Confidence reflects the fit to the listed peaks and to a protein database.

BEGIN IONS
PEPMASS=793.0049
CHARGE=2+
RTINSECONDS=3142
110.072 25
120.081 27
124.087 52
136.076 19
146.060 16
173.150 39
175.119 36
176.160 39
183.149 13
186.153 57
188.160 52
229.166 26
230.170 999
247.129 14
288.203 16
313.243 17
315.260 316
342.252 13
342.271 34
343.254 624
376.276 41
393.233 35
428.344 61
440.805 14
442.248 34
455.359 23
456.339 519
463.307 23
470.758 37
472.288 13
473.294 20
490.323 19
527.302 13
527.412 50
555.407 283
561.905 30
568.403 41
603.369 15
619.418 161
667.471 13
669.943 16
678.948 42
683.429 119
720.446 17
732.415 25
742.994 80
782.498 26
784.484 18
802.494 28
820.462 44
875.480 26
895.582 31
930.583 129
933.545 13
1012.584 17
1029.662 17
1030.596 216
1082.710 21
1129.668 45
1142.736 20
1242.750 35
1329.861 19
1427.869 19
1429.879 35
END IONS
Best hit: (tmt)-IIVPLK(succ)DTK(tmt)
Probability: 0.90
Backbone bonds with an ion: 6 of 8
Protein match: Titin (Ttn, A2ASS6)
Position in protein: 14431-14439
Organism: Mus musculus
Measured neutral mass: 1583.995 Da
Order not shown by the fragments: K6-T8
Interpreted peaks:
| m/z | ion |
|---|---|
| 376.28 | y1 |
| 820.46 | y4 |
| 933.55 | y5 |
| 1030.60 | y6 |
| 1129.67 | y7 |
| 1242.75 | y8 |
| 343.25 | b1 |
| 456.34 | b2 |
| 555.41 | b3 |
| 1012.58 | y6-H2O |
| 315.26 | a1 |
| 428.34 | a2 |
| 527.41 | a3 |
| 784.48 | p-NH3++ |
| 230.17 | tag ion |

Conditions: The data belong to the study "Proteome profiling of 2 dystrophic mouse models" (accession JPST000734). The sample under study is from Mus musculus. The proteins were cleaved with trypsin. Acquisition: HCD on Q Exactive.